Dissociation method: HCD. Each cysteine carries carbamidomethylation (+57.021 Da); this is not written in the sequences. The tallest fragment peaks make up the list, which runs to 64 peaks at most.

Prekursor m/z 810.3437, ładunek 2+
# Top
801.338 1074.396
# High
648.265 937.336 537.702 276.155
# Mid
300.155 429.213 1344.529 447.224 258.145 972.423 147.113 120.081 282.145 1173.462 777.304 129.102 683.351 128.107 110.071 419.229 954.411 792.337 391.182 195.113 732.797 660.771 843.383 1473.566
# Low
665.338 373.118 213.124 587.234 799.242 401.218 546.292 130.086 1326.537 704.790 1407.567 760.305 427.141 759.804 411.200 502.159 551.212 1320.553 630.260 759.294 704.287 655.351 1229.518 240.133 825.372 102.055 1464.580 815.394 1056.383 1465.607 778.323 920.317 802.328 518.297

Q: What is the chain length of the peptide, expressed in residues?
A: The peptide has 13 residues.

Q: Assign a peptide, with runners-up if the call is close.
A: (+42.01)-LGSFVHCEPCDEK, 99%

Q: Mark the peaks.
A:
- Imm-E, 102.055
- Imm-H, 110.071
- Imm-F, 120.081
- a1, 128.107
- y1-H2O, 129.102
- y1-NH3, 130.086
- y1, 147.113
- b2-H2O, 195.113
- b2, 213.124
- y2-H2O, 258.145
- y2, 276.155
- b3-H2O, 282.145
- b3, 300.155
- int PCD, 373.118
- y3, 391.182
- a4, 419.229
- int HCE, 427.141
- b4-H2O, 429.213
- b4, 447.224
- int EPCD, 502.159
- a5, 518.297
- y8 2+, 537.702
- b5, 546.292
- y4, 551.212
- y9 2+, 587.234
- y5-H2O, 630.260
- y5, 648.265
- a6, 655.351
- y10 2+, 660.771
- b6-H2O, 665.338
- b6, 683.351
- y11 2+, 704.287
- y11 2+ isotope, 704.790
- y12 2+, 732.797
- y6-H2O, 759.294
- y6, 777.304
- p-H2O 2+, 801.338
- b7-H2O, 825.372
- b7, 843.383
- y7-NH3, 920.317
- y7, 937.336
- b8-H2O, 954.411
- b8, 972.423
- y8-H2O, 1056.383
- y8, 1074.396
- y9, 1173.462
- b10, 1229.518
- b11, 1344.529
- y11, 1407.567
- y12, 1464.580
- b12, 1473.566

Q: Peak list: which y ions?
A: y1, y2, y3, y4, y5, y6, y7, y8, y9, y10, y11 and y12.

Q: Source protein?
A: Insulin-like growth factor-binding protein 5 (IGFBP5, P24593), residues 21 to 33.

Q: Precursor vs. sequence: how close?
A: By calculation the m/z is 810.3451, which means an error of -1.7 ppm.

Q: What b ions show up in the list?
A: b2, b3, b4, b5, b6, b7, b8, b10, b11 and b12.